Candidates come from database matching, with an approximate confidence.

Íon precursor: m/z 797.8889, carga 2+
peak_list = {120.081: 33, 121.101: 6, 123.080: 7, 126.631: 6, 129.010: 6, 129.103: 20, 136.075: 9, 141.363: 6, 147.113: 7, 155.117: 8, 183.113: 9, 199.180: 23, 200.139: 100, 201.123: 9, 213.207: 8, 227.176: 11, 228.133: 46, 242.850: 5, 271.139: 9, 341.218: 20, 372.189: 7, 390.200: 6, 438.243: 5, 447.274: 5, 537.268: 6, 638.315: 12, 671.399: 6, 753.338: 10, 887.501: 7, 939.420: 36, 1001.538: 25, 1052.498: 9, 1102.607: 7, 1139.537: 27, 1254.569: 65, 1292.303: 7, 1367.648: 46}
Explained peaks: 147.113 y1; 390.200 y3; 537.268 y4; 638.315 y5; 753.338 y6; 939.420 y7; 1052.498 y8; 1139.537 y9; 1254.569 y10; 1367.648 y11; 228.133 b2; 341.218 b3; 129.103 y1-H2O; 372.189 y3-H2O; 200.139 a2; 183.113 internal SL-H2O; 199.180 internal LL-CO; 201.123 internal SL; 227.176 internal LL; 120.081 Imm-F
Plausible peptides:
  NLLDSLWDTFQN(deam)K: tentative
  NLLDSLWDTFQ(deam)NK: tentative

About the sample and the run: The biological material was derived from Homo sapiens. Fragmentation type: HCD.